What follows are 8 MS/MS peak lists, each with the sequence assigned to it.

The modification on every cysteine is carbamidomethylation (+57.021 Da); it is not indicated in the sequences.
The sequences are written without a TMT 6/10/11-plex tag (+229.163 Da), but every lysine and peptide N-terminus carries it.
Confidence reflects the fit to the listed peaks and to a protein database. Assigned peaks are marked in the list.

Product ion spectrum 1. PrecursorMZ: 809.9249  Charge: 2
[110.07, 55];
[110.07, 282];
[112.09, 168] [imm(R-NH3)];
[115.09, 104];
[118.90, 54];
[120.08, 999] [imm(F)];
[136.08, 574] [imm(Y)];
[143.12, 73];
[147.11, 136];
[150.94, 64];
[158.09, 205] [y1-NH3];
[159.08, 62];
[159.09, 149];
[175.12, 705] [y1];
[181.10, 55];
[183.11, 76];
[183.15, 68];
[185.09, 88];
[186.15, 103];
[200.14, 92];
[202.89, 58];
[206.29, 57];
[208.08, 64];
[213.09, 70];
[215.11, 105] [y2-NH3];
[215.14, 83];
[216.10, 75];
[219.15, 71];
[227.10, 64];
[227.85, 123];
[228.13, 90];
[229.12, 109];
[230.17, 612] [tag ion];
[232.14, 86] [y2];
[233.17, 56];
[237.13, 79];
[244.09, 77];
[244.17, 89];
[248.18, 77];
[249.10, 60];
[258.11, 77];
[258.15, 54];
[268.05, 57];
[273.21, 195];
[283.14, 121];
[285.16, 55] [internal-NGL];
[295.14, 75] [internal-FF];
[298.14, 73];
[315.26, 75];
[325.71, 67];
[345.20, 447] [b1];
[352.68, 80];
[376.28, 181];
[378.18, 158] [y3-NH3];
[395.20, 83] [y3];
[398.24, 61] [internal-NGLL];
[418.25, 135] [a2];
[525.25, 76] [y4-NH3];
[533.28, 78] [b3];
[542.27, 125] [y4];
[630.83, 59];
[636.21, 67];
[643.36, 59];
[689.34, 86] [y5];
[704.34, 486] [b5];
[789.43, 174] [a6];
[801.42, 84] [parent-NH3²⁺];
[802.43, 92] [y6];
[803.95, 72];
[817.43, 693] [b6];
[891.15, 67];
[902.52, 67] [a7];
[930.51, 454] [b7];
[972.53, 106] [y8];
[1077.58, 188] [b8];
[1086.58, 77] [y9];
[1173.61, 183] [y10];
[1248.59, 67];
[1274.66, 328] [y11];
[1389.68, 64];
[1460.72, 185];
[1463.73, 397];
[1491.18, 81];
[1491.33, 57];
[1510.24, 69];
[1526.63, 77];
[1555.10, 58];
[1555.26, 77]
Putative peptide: DTSNGLLFFYGR, high, 99%
Mods: only the fixed ones | Monoisotopic mass: 1617.8354 Da | Precursor mass error: -0.1 ppm | Measured neutral mass: 1617.835 Da | Order taken from the database: none

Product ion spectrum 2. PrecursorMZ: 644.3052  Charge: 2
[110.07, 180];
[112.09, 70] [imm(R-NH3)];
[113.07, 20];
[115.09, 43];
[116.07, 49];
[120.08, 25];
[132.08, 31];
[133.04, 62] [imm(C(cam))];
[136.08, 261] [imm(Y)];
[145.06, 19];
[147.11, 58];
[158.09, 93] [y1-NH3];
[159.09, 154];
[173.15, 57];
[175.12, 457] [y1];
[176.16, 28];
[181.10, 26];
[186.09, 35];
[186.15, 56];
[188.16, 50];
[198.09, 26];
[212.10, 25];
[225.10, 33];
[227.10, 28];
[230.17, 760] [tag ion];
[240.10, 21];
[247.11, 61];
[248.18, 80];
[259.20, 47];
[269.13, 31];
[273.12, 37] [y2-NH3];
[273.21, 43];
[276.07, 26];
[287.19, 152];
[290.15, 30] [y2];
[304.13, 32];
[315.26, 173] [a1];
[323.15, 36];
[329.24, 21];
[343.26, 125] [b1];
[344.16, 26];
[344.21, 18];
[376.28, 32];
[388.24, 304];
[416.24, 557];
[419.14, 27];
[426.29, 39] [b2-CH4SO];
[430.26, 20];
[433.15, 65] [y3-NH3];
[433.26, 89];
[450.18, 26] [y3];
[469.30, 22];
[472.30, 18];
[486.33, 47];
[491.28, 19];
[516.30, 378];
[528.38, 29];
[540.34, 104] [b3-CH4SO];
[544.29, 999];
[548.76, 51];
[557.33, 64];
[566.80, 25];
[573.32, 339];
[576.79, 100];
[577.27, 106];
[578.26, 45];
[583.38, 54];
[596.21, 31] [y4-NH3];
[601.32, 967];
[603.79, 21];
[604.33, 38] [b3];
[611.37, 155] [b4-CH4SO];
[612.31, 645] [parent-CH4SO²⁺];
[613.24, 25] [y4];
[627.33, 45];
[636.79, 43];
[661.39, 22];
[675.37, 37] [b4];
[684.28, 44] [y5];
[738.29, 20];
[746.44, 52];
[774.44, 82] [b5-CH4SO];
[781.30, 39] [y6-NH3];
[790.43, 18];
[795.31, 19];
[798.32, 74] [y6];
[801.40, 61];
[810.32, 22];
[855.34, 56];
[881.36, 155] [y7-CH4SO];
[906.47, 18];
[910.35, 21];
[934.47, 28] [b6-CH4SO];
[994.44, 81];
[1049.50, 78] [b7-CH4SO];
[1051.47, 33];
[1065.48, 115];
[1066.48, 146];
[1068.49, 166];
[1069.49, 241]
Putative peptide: LM[Oxidation]NAYCDR, fairly high, 90%
Mods: oxidation on M2 | Monoisotopic mass: 1286.5950 Da | Precursor mass error: +0.6 ppm | Measured neutral mass: 1286.596 Da | Order taken from the database: none

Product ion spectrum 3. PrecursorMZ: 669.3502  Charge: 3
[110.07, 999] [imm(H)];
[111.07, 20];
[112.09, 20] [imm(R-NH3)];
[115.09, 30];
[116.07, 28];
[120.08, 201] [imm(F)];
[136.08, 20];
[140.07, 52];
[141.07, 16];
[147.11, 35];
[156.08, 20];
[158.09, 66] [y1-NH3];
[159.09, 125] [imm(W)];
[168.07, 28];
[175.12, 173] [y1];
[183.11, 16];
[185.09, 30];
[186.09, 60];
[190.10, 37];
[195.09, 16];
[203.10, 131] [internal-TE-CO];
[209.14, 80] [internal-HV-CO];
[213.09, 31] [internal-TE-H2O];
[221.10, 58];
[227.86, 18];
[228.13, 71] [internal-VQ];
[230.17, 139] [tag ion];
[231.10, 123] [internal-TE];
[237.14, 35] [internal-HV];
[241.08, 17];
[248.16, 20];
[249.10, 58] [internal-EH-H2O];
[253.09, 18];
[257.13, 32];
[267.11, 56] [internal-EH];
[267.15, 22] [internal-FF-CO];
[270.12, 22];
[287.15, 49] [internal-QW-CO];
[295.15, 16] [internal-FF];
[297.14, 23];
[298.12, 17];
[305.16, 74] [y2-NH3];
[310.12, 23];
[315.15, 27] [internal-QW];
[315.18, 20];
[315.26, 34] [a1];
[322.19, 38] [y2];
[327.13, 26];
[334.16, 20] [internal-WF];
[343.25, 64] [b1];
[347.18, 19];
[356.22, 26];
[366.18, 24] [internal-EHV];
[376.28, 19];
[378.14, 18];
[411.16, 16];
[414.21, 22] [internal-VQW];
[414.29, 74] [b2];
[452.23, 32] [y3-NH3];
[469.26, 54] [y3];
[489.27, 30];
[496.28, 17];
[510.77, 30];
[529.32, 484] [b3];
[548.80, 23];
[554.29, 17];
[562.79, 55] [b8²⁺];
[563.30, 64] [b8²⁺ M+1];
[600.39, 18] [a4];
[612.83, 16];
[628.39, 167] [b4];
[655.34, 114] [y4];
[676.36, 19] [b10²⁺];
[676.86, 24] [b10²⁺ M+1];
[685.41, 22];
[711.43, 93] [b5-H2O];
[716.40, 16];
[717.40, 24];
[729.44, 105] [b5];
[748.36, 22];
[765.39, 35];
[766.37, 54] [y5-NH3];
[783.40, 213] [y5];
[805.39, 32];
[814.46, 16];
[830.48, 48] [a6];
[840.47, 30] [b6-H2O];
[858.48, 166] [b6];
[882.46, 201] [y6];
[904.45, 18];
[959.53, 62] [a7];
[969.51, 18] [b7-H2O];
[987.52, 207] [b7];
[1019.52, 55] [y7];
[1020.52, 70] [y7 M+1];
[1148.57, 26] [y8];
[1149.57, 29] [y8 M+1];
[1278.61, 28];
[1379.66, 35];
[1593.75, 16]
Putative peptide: LADVTEEHVQWFFR, high, 99%
Mods: only the fixed ones | Monoisotopic mass: 2005.0261 Da | Precursor mass error: +1.4 ppm | Measured neutral mass: 2005.029 Da | Order taken from the database: none

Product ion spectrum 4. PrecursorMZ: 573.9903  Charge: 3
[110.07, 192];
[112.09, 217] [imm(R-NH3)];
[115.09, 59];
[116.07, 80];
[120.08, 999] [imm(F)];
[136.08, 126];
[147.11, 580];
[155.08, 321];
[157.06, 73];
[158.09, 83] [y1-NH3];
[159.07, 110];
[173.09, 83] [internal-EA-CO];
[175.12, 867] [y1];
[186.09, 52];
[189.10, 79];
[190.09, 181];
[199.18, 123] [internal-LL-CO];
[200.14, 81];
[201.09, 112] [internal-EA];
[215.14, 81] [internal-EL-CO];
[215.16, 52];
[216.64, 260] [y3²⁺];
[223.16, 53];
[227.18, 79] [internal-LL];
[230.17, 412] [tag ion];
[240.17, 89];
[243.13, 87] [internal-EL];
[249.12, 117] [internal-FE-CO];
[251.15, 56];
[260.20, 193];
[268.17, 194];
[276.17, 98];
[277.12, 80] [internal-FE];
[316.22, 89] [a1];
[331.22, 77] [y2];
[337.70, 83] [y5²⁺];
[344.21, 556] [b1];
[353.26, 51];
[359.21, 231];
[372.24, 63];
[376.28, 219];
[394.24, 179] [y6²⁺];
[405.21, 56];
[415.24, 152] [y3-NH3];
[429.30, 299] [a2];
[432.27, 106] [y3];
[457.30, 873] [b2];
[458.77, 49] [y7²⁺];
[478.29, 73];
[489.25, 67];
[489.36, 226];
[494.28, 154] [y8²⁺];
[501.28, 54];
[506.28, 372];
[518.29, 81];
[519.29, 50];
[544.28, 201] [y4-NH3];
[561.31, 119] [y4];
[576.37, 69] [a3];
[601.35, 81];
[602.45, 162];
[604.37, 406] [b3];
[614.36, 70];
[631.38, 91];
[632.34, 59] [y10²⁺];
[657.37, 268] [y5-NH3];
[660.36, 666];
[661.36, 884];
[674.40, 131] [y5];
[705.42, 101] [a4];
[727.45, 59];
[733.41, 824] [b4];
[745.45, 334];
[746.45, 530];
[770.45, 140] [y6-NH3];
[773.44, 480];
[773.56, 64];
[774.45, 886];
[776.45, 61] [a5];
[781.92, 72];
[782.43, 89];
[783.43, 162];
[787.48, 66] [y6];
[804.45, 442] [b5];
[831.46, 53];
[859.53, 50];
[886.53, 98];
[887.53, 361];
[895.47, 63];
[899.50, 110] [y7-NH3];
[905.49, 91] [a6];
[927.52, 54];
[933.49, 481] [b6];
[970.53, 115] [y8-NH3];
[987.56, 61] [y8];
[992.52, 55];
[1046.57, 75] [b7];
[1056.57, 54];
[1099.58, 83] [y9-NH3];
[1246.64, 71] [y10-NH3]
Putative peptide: NIFEAELLETRR, high, 99%
Mods: only the fixed ones | Monoisotopic mass: 1718.9518 Da | Precursor mass error: -1.6 ppm | Measured neutral mass: 1718.949 Da | Order taken from the database: none

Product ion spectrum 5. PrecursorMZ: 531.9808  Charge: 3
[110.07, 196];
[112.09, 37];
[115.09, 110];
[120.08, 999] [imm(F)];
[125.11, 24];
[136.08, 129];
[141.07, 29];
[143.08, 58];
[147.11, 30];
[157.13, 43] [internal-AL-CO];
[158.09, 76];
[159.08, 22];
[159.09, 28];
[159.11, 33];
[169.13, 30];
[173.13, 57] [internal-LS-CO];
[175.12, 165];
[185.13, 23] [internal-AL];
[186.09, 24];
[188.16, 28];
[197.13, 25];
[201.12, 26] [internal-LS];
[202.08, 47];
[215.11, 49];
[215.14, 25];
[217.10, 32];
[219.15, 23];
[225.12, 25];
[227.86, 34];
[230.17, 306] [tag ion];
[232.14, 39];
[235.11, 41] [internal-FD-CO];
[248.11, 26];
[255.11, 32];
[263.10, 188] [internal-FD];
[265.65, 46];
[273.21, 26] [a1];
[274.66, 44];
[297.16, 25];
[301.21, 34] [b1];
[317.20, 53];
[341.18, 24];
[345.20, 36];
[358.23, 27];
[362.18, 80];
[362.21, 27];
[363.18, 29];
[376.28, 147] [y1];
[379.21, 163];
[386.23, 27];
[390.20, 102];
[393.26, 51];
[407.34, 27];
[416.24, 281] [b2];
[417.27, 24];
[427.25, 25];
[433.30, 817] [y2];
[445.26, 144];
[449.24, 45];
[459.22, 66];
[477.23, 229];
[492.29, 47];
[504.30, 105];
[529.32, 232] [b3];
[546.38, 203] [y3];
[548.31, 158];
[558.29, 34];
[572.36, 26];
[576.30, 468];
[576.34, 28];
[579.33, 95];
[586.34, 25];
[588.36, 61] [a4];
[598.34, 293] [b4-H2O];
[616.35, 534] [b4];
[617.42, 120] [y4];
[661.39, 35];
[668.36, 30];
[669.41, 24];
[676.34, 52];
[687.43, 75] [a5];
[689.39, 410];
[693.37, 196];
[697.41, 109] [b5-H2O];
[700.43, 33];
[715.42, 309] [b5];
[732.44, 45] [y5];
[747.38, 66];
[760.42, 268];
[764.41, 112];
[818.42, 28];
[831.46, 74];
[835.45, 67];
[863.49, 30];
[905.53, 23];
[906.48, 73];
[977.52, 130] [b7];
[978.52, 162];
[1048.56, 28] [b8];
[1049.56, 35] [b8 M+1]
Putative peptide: ADLSVFDALGK, high, 99%
Mods: only the fixed ones | Monoisotopic mass: 1592.9180 Da | Precursor mass error: +1.6 ppm | Measured neutral mass: 1592.921 Da | Order taken from the database: none

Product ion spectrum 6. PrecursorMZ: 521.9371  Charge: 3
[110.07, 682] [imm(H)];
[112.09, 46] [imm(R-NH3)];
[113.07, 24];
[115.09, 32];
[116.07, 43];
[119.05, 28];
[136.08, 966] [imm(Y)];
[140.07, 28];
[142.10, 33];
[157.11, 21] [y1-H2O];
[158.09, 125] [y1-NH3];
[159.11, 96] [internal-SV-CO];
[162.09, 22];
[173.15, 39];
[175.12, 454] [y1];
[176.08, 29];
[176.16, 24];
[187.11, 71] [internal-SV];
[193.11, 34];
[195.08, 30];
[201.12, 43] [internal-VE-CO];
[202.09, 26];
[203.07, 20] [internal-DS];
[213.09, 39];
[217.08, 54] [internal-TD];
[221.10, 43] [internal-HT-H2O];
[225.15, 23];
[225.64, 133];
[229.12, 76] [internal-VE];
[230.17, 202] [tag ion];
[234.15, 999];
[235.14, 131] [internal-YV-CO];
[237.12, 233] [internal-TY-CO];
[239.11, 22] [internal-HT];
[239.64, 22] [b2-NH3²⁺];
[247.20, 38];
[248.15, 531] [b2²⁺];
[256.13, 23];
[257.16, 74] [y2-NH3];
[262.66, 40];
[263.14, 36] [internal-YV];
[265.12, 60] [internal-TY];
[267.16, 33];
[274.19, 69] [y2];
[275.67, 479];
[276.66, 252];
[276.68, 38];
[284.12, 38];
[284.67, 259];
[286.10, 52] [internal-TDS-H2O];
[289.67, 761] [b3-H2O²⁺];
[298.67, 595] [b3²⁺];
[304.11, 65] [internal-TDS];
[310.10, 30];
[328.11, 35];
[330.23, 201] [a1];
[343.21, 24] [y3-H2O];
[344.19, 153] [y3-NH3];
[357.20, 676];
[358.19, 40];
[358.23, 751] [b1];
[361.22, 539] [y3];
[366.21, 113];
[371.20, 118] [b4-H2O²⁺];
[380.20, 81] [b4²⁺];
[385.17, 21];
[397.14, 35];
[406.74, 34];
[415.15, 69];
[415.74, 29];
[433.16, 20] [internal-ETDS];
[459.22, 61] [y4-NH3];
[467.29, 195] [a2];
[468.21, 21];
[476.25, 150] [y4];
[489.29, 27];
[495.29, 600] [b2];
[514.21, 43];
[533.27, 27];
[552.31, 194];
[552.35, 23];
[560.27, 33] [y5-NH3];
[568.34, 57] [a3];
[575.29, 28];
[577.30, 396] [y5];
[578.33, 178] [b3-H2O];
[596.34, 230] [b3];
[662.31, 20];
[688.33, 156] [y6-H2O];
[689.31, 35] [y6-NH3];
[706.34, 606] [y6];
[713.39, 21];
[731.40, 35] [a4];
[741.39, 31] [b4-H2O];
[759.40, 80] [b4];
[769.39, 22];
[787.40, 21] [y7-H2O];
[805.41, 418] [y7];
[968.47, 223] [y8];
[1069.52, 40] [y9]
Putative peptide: QHTYVETDSVR, high, 99%
Mods: only the fixed ones | Monoisotopic mass: 1562.7892 Da | Precursor mass error: +0.2 ppm | Measured neutral mass: 1562.789 Da | Order taken from the database: none

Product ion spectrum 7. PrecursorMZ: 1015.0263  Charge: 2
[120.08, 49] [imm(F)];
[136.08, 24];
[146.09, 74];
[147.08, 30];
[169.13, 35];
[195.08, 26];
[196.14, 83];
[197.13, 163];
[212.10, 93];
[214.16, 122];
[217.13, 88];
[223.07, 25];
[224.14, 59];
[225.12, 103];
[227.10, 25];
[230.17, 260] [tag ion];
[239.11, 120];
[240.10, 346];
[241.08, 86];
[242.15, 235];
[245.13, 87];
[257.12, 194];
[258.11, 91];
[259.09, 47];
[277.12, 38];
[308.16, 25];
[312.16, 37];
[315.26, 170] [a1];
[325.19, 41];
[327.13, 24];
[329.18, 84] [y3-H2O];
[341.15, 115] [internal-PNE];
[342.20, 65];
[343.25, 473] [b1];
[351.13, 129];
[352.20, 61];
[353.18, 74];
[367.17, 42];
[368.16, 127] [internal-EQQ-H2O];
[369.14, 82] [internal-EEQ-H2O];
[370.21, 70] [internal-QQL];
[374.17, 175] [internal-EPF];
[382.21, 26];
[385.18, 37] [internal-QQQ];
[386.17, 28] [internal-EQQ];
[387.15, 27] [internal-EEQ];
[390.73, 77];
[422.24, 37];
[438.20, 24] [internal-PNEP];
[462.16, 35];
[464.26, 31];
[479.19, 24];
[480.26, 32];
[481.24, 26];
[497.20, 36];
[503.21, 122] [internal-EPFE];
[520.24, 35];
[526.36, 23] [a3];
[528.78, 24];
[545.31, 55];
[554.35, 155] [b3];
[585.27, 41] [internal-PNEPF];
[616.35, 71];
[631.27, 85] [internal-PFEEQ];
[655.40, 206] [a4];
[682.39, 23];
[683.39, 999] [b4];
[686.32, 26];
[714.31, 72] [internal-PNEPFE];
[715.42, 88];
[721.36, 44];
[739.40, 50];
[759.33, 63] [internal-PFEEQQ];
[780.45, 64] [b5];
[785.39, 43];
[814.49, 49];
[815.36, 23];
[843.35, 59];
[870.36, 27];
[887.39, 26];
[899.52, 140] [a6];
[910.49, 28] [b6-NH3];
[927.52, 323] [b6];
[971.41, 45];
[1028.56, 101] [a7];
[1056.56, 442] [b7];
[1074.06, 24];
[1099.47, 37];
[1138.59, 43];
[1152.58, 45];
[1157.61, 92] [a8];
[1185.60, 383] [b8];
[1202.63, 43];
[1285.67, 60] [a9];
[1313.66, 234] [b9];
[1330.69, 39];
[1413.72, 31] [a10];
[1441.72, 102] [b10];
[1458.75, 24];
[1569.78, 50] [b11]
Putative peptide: LPNEPFEEQQQLQLS, high, 99%
Mods: only the fixed ones | Monoisotopic mass: 2028.0367 Da | Precursor mass error: +0.7 ppm | Measured neutral mass: 2028.038 Da | Order taken from the database: P2-N3, L12-S15

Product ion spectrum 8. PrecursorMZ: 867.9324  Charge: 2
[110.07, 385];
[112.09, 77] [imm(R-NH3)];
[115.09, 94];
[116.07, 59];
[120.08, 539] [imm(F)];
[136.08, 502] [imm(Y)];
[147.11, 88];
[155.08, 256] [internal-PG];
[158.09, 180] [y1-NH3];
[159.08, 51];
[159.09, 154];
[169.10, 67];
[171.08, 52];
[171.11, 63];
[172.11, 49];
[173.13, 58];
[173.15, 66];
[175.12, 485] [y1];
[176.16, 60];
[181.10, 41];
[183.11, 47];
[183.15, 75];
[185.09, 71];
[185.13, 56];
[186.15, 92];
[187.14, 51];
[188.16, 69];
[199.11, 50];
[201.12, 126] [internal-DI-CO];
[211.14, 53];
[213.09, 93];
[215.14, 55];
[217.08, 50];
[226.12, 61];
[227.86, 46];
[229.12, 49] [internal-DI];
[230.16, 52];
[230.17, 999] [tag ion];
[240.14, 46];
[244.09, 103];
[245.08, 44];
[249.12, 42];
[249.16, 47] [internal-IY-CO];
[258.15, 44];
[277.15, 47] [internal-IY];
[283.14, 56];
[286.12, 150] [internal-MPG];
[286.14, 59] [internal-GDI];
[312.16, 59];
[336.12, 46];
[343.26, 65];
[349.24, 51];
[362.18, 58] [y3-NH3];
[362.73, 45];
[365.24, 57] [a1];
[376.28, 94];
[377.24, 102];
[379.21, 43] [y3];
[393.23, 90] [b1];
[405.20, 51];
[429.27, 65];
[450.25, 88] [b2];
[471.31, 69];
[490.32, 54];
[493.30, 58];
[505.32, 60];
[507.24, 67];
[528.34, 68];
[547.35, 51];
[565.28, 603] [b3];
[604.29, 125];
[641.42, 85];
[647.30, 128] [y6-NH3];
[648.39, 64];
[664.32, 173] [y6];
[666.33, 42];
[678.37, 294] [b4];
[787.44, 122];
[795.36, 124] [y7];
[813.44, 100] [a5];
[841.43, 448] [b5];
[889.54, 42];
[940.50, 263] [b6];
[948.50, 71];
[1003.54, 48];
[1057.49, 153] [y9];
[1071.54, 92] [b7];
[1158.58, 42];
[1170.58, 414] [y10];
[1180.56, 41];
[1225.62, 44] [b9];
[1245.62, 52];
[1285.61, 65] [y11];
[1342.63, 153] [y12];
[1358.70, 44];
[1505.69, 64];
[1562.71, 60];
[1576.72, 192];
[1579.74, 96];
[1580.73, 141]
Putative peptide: YGDIYVMPGMFGR, high, 99%
Mods: only the fixed ones | Monoisotopic mass: 1733.8472 Da | Precursor mass error: +1.7 ppm | Measured neutral mass: 1733.850 Da | Order taken from the database: P8-G9, F11-G12

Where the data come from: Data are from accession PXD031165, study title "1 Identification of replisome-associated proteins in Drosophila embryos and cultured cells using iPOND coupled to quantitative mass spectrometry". The sample derives from Drosophila melanogaster. iPOND (isolation of proteins on nascent DNA) coupled to TMT quantitative proteomics was used to identify replication fork-associated proteins in post-MZT Drosophila embryos and cultured S2 cells. EdU pulse-labelled samples were compared with thymidine chase controls across biological replicates multiplexed in one TMT experiment per system. Conditions of this sample: extract: iPOND streptavidin pull-down of EdU-labelled nascent chromatin; multiplexed conditions: EdU pulse and thymidine chase replicates. The peptides come from proteins digested with trypsin. Fragmentation = HCD.